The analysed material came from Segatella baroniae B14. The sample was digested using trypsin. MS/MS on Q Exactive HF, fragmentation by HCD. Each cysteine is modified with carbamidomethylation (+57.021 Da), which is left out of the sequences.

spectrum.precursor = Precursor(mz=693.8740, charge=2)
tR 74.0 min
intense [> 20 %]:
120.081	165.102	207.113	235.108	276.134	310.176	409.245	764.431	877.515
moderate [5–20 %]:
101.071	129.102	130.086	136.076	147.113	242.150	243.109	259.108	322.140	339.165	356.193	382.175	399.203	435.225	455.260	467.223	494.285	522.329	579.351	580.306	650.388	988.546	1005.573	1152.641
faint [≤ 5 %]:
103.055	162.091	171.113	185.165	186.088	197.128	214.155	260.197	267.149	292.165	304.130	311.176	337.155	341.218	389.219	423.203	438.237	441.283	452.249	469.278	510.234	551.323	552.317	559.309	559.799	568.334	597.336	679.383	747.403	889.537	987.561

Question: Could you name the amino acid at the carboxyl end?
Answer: Lysine [K].

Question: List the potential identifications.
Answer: SFFQLNAGIVYK - confident

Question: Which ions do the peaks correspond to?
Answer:
147.113 y1
310.176 y2
409.245 y3
522.329 y4
579.351 y5
650.388 y6
764.431 y7
877.515 y8
1005.573 y9
1152.641 y10
235.108 b2
382.175 b3
510.234 b4
129.102 y1-H2O
130.086 y1-NH3
292.165 y2-H2O
747.403 y7-NH3
988.546 y9-NH3
207.113 a2
171.113 int GI
186.088 int NA
214.155 int QL-CO
242.150 int QL
243.109 int NAG
276.134 int FQ
341.218 int AGIV
356.193 int QLN
389.219 int FQL
423.203 int FFQ
101.071 imm Q
120.081 imm F
136.076 imm Y

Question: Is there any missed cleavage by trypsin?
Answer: No, none.

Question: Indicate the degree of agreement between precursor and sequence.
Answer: Theoretical m/z 693.8744; mass error -0.6 ppm.

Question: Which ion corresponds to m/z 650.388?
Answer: The ion y6 accounts for m/z 650.388: the last 6 residues (AGIVYK), charge 1+.

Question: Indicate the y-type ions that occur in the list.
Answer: y1, y2, y3, y4, y5, y6, y7, y8, y9 and y10.